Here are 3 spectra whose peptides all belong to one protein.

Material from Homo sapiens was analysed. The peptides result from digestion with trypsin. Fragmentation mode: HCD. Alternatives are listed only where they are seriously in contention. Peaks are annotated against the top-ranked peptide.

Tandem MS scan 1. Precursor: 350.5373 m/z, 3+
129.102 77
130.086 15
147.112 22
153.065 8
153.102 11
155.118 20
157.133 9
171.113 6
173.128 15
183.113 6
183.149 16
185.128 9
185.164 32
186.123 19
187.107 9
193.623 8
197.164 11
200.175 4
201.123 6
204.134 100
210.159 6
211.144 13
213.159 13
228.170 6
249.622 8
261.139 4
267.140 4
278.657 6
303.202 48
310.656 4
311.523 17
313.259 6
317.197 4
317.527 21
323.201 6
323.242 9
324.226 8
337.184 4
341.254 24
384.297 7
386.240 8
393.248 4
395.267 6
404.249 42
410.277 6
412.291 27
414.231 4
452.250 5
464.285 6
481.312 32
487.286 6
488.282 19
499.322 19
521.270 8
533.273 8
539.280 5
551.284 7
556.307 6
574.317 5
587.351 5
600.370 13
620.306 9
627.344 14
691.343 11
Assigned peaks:
147.11 → y1
204.13 → y2
303.20 → y3
404.25 → y4
551.28 → y5
228.17 → b2
341.25 → b3
412.29 → b4
499.32 → b5
452.25 → b9++
129.10 → y1-H2O
130.09 → y1-NH3
186.12 → y2-H2O
187.11 → y2-NH3
386.24 → y4-H2O
193.62 → y4-H2O++
487.29 → y5-CH4SO
533.27 → y5-H2O
267.14 → y5-H2O++
574.32 → y6-CH4SO
620.31 → y6-H2O
310.66 → y6-H2O++
691.34 → y7-H2O
210.16 → b2-H2O
211.14 → b2-NH3
323.24 → b3-H2O
324.23 → b3-NH3
395.27 → b4-NH3
481.31 → b5-H2O
200.18 → a2
313.26 → a3
384.30 → a4
157.13 → int. IA-CO
173.13 → int. TV-CO
183.11 → int. TV-H2O
185.13 → int. IA
185.16 → int. VI-CO
201.12 → int. TV
213.16 → int. VI
Rank 1: KVIASM[Oxidation]TVGK, probability 99%

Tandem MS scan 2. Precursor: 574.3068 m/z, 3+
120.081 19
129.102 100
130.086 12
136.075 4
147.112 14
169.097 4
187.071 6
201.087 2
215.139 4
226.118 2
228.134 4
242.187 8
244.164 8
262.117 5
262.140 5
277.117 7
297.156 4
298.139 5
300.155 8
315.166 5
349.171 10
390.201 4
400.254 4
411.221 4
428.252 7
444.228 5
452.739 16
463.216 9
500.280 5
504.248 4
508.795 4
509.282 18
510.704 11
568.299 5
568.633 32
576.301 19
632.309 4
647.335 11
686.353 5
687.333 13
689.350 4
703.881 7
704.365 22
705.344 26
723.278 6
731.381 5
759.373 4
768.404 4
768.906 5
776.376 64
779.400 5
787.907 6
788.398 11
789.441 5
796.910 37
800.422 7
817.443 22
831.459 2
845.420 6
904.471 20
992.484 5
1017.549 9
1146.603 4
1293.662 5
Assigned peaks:
147.11 → y1
262.14 → y2
349.17 → y3
463.22 → y4
576.30 → y5
705.34 → y6
776.38 → y7
904.47 → y8
452.74 → y8++
1017.55 → y9
509.28 → y9++
1146.60 → y10
1293.66 → y11
647.34 → y11++
703.88 → y12++
768.40 → y13++
796.91 → y14++
315.17 → b3
428.25 → b4
704.37 → b6
817.44 → b7
508.80 → b9++
787.91 → b14++
129.10 → y1-H2O
130.09 → y1-NH3
444.23 → y8-NH3++
788.40 → y14-NH3++
169.10 → b2-NH3
297.16 → b3-H2O
298.14 → b3-NH3
411.22 → b4-NH3
686.35 → b6-H2O
687.33 → b6-NH3
800.42 → b7-NH3
500.28 → b9-NH3++
779.40 → b14-NH3++
400.25 → a4
568.30 → precursor-H2O+++
568.63 → precursor-NH3+++
187.07 → int. GE
201.09 → int. AE
228.13 → int. LN
242.19 → int. LK
277.12 → int. FE
300.16 → int. GEI
390.20 → int. EIF
120.08 → imm(F)
768.91 → y13++ isotope
Rank 1: KGEIFELKAELNSDK, probability 99%

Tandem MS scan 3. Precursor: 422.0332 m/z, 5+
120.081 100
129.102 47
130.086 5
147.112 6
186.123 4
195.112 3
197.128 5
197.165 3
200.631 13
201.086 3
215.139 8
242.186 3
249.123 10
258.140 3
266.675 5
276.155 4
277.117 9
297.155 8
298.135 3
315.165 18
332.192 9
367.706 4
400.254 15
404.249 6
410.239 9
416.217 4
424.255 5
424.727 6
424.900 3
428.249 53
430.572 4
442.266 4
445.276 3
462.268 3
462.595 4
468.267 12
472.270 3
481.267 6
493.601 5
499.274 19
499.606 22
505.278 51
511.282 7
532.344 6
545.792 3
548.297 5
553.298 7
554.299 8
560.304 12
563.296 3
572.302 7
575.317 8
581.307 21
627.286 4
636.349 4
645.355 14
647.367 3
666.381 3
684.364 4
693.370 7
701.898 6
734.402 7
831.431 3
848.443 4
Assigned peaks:
147.11 → y1
276.16 → y2
404.25 → y3
532.34 → y4
266.68 → y4++
647.37 → y5
734.40 → y6
367.71 → y6++
848.44 → y7
424.73 → y7++
481.27 → y8++
545.79 → y9++
581.31 → y10++
645.36 → y11++
430.57 → y11+++
701.90 → y12++
468.27 → y12+++
511.28 → y13+++
560.30 → y14+++
186.12 → b2
315.17 → b3
428.25 → b4
575.32 → b5
129.10 → y1-H2O
130.09 → y1-NH3
416.22 → y7-NH3++
572.30 → y10-H2O++
636.35 → y11-H2O++
297.16 → b3-H2O
298.14 → b3-NH3
410.24 → b4-H2O
400.25 → a4
201.09 → int. AE
242.19 → int. LK
249.12 → int. FE-CO
277.12 → int. FE
442.27 → int. ELKA
120.08 → imm(F)
Rank 1: KGEIFELKAELNSDKKEK, probability 99%

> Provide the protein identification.
AP-1 complex subunit beta-1 (AP1B1, Q10567).

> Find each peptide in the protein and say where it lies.
KGEIFELKAELNSDK (12-26), KGEIFELKAELNSDKKEK (12-29), KVIASMTVGK (36-45).

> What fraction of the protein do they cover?
A total of 28 of 949 residues (3%).